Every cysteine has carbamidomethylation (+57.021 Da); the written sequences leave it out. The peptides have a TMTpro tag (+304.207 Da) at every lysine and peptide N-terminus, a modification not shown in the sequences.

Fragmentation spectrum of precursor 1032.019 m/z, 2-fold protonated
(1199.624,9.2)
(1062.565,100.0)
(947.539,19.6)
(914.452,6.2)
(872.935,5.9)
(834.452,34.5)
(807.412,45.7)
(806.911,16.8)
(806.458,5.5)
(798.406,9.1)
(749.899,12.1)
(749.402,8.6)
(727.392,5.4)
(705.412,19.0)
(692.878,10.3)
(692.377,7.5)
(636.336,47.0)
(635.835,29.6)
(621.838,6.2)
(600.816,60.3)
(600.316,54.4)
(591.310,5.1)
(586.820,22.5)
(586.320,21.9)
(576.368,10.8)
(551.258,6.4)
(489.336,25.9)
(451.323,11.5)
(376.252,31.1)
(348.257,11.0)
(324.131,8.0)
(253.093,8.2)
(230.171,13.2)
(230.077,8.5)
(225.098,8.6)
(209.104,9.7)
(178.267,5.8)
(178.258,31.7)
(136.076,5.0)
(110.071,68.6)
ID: AISEELDHALNDMTSI [0.99]
Modifications: only the fixed ones
Formula: C81[13C]7H144N20[15N]2O32S
Calculated monoisotopic mass: 2062.0213 Da
Share of listed intensity explained: 72%
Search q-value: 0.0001
Residues the ladder does not order: M13-I16
Ion assignments:
(1199.624,9.2) [b8]
(1062.565,100.0) [b7]
(947.539,19.6) [b6]
(914.452,6.2) [none]
(872.935,5.9) [none]
(834.452,34.5) [b5]
(807.412,45.7) [none]
(806.911,16.8) [b12^2]
(806.458,5.5) [a5]
(798.406,9.1) [b12-NH3^2]
(749.899,12.1) [b11^2+i]
(749.402,8.6) [b11^2]
(727.392,5.4) [none]
(705.412,19.0) [b4]
(692.878,10.3) [b10^2+i]
(692.377,7.5) [b10^2]
(636.336,47.0) [none]
(635.835,29.6) [b9^2]
(621.838,6.2) [none]
(600.816,60.3) [b8^2+i]
(600.316,54.4) [b8^2]
(591.310,5.1) [b8-H2O^2]
(586.820,22.5) [none]
(586.320,21.9) [none]
(576.368,10.8) [b3]
(551.258,6.4) [none]
(489.336,25.9) [b2]
(451.323,11.5) [none]
(376.252,31.1) [b1]
(348.257,11.0) [a1]
(324.131,8.0) [DHA internal]
(253.093,8.2) [DH internal]
(230.171,13.2) [none]
(230.077,8.5) [ND internal]
(225.098,8.6) [DH-CO internal]
(209.104,9.7) [HA internal]
(178.267,5.8) [none]
(178.258,31.7) [none]
(136.076,5.0) [none]
(110.071,68.6) [immonium H]

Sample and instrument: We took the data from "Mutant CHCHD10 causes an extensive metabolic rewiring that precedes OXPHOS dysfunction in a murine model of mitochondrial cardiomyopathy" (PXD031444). Taxonomy: Mus musculus. Recorded for this sample: material: heart. The digesting enzyme was trypsin. Note that the data were acquired on Orbitrap Fusion Lumos with HCD fragmentation.